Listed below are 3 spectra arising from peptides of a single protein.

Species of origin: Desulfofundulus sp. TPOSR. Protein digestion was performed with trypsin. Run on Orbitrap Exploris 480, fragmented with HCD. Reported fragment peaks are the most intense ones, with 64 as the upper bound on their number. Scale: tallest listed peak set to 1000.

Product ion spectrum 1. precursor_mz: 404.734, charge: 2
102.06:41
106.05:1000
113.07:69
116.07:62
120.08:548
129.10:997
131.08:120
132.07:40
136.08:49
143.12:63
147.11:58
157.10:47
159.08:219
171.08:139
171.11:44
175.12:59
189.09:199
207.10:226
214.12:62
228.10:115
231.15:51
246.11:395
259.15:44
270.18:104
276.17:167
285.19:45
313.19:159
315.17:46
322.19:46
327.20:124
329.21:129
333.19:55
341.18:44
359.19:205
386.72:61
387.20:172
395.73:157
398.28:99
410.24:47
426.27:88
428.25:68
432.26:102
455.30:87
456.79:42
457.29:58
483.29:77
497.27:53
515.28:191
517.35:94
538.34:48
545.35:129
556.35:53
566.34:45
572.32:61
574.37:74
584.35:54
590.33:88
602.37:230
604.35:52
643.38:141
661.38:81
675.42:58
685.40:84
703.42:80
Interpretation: FKGVLGTS
Match probability: 0.99
Peak annotations: [(106.05, "y1"), (120.08, "immonium F"), (129.10, "GV-CO internal"), (131.08, "GT-CO internal"), (143.12, "LG-CO internal"), (157.10, "GV internal"), (159.08, "GT internal"), (171.11, "LG internal"), (189.09, "y2-H2O"), (207.10, "y2"), (246.11, "y3-H2O"), (259.15, "b2-NH3"), (270.18, "GVL internal"), (276.17, "b2"), (285.19, "KGV internal"), (322.19, "y7-H2O++"), (327.20, "GVLG internal"), (333.19, "b3"), (359.19, "y4-H2O"), (395.73, "precursor-H2O++"), (398.28, "KGVL internal"), (432.26, "b4"), (515.28, "y6-H2O"), (517.35, "a5"), (545.35, "b5"), (574.37, "a6"), (602.37, "b6"), (643.38, "y7-H2O"), (675.42, "a7"), (685.40, "b7-H2O"), (703.42, "b7")]

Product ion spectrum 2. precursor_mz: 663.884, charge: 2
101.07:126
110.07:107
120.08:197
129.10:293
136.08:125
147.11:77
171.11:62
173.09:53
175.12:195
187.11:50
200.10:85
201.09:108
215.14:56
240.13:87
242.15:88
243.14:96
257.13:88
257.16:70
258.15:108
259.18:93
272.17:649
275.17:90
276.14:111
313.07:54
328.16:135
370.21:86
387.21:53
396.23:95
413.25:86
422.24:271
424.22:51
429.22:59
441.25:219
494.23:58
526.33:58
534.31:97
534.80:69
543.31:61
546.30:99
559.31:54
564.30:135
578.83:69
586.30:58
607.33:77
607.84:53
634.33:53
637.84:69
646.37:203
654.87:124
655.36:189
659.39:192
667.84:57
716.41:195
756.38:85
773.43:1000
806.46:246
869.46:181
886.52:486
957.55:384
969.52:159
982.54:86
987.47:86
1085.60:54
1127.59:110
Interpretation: LGAQAIGGGDAIKR
Match probability: 0.99
Peak annotations: [(101.07, "immonium Q"), (171.11, "b2"), (175.12, "y1"), (200.10, "AQ internal"), (242.15, "b3"), (257.13, "GAQ internal"), (328.16, "GAQA internal"), (370.21, "b4"), (387.21, "y8++"), (413.25, "a5"), (424.22, "b5-NH3"), (441.25, "b5"), (534.31, "y11-H2O++"), (534.80, "y11-NH3++"), (543.31, "y11++"), (578.83, "y12++"), (607.33, "y13++"), (654.87, "precursor-H2O++"), (655.36, "precursor-NH3++"), (659.39, "y6"), (716.41, "y7"), (773.43, "y8"), (886.52, "y9"), (957.55, "y10"), (1085.60, "y11")]

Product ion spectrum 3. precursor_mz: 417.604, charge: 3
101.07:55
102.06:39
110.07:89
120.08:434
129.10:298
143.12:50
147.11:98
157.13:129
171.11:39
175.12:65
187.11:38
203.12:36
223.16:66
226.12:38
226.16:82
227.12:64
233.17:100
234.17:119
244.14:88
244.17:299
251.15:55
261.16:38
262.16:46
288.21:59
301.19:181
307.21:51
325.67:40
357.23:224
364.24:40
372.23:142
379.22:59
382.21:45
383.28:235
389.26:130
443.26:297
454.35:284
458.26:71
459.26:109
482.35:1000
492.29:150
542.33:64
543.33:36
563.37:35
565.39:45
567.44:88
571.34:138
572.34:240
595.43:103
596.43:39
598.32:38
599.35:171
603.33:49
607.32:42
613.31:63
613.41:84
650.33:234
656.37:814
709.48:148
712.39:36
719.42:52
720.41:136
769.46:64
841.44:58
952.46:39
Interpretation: RIVIIGGVAAGPK
Match probability: 0.98
Peak annotations: [(129.10, "y1-H2O"), (143.12, "IG-CO internal"), (147.11, "y1"), (171.11, "IG internal"), (226.12, "AGP internal"), (226.16, "y2-H2O"), (233.17, "b4-NH3++"), (244.17, "y2"), (301.19, "y3"), (372.23, "y4"), (443.26, "y5"), (454.35, "a4"), (482.35, "b4"), (542.33, "y6"), (567.44, "a5"), (595.43, "b5"), (599.35, "y7"), (656.37, "y8"), (709.48, "b7"), (769.46, "y9")]

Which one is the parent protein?
NADPH-dependent 2,4-dienoyl-CoA reductase, sulfur reductase (SAMN02745219_01747, A0A1M6GIJ0, Desulfofundulus thermosubterraneus).

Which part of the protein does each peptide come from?
RIVIIGGVAAGPK (3-15), FKGVLGTS (329-336), LGAQAIGGGDAIKR (396-409).

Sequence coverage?
The protein has 559 residues and they cover 35 of them (6%).